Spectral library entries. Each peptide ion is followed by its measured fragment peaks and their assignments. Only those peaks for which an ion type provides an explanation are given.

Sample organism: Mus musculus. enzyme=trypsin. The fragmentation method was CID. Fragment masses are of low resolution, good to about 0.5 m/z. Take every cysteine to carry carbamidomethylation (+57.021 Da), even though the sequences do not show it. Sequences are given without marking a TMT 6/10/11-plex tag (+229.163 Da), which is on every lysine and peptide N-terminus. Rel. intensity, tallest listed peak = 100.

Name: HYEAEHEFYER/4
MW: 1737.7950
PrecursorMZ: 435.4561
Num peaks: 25
175.1 15 y1
184.2 7 b1++
304.3 20 y2
330.2 25 b3++
332.9 36 b6+++
365.7 7 b4++
367.0 76 b1
368.1 8 b1 13C
376.0 100 b7+++
424.9 33 b8+++
430.0 12 b5++
431.0 38 prec-H2O++++
440.7 9 y6++
458.3 53 y10+++
467.2 55 y3
468.2 8 y3 13C
498.9 88 b6++
540.8 70 y8++
563.1 24 b7++
605.4 32 y9++
614.2 47 y4
615.2 14 y4 13C
686.9 22 y10++
743.2 15 y5
859.2 15 b5
P(correct): 0.99

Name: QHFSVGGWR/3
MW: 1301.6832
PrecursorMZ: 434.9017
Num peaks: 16
248.2 12 b2++
321.8 30 b3++
356.1 8 b4-H2O++
365.3 43 b4++
404.6 11 y7++
405.8 31 b5-H2O++
414.7 12 b5++
418.1 4 y3
429.0 100 prec-H2O+++
443.3 4 b6++
475.1 27 y4
476.1 9 y4 13C
495.1 38 b2
496.1 10 b2 13C
574.2 16 y5
661.1 29 y6
P(correct): 0.98